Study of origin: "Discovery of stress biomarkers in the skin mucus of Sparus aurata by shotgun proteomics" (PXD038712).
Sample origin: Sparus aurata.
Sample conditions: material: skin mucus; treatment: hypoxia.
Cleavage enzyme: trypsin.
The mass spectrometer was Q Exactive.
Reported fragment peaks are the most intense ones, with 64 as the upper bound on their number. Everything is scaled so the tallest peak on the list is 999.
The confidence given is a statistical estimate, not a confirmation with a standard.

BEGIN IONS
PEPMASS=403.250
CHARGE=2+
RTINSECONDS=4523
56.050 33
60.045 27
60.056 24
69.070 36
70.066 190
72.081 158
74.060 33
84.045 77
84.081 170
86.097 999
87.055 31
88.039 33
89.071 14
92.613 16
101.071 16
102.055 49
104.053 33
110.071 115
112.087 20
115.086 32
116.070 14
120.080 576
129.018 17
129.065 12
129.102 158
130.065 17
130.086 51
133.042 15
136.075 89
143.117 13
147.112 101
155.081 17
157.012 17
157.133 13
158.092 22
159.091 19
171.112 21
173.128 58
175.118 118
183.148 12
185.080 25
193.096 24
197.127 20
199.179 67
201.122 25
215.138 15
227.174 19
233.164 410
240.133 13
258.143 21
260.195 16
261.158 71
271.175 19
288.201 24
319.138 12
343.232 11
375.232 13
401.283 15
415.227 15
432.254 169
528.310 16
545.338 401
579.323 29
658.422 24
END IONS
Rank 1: FIIGSIR (prob. 95%)
Chemical formula: C38H64N10O9 | Backbone bonds with an ion: 6 of 6 | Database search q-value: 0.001 | Observed mass: 804.485 Da
Peak identities: 175.12 y1, 288.20 y2, 375.23 y3, 432.25 y4, 545.34 y5, 658.42 y6, 261.16 b2, 158.09 y1-NH3, 271.18 y2-NH3, 415.23 y4-NH3, 528.31 y5-NH3, 233.16 a2, 143.12 int IG-CO, 171.11 int IG, 173.13 int SI-CO, 199.18 int II-CO, 201.12 int SI, 227.17 int II, 240.13 int IGS-H2O, 258.14 int IGS, 60.05 S immonium, 86.10 L/I immonium, 112.09 R-NH3 immonium, 120.08 F immonium